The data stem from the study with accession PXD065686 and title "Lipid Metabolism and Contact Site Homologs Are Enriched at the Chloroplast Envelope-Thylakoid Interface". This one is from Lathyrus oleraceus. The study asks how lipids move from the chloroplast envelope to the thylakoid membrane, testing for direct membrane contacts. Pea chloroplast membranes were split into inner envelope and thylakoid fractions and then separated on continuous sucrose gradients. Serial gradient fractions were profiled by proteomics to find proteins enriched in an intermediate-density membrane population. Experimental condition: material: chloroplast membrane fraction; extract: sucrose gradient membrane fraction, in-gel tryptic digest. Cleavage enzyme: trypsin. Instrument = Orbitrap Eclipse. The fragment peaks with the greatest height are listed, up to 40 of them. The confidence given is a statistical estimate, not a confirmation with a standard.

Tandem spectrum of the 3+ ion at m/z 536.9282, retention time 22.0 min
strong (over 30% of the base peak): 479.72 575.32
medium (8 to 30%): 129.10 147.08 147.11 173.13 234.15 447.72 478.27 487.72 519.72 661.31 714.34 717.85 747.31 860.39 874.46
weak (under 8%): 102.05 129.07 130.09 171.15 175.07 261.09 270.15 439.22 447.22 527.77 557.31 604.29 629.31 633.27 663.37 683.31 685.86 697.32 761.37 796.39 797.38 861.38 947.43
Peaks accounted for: 129.10 -> y1-H2O, 130.09 -> y1-NH3, 147.08 -> a2, 147.11 -> y1, 175.07 -> b2, 234.15 -> y2, 270.15 -> b3-H2O, 478.27 -> y4, 557.31 -> y5-H2O, 575.32 -> y5, 604.29 -> y10^2, 629.31 -> y11-CH4SO^2, 661.31 -> y11^2, 685.86 -> y12-CH4SO^2, 717.85 -> y12^2, 761.37 -> y13^2
Best match: SSLNNQM[Oxidation]KDPPFSK
P(correct): 0.99
Next best: none
Calculated monoisotopic mass: 1607.7614 Da
Precursor mass error: +0.9 ppm
Bond coverage: 8 of 13